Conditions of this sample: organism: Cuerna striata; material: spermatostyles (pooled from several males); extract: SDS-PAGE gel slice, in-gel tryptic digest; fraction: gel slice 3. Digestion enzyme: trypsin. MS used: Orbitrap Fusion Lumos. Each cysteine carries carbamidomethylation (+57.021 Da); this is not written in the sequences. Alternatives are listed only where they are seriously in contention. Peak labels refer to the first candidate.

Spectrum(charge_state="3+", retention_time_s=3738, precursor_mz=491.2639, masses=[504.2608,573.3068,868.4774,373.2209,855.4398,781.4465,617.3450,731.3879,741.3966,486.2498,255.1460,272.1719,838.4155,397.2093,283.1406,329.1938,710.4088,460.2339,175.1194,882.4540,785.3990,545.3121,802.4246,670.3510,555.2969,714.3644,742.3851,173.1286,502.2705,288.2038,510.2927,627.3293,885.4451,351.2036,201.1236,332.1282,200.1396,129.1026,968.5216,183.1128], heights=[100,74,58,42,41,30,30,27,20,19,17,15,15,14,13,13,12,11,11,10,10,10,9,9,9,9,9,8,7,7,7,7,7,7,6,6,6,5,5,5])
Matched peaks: y1 (175.1194), y2 (272.1719), y4 (504.2608), y5 (617.3450), y6 (731.3879), y7 (802.4246), b4 (502.2705), b5 (573.3068), b7 (741.3966), b8 (855.4398), b9 (968.5216), y2-NH3 (255.1460), y4-H2O (486.2498), y6-NH3 (714.3644), y7-NH3 (785.3990), y8-NH3 (882.4540), b5-H2O (555.2969), b8-NH3 (838.4155), a5 (545.3121), int. PAN (283.1406), int. MEA (332.1282)
Best match: KLMEAPANIMTPR
Match confidence: near certain
Modified residues: none; Mass error: +0.8 ppm; Matched intensity: 63%; Protein: Cytosol aminopeptidase (g.25466, A0A1B6F785); Residues: 228-240; Measured neutral mass: 1470.770 Da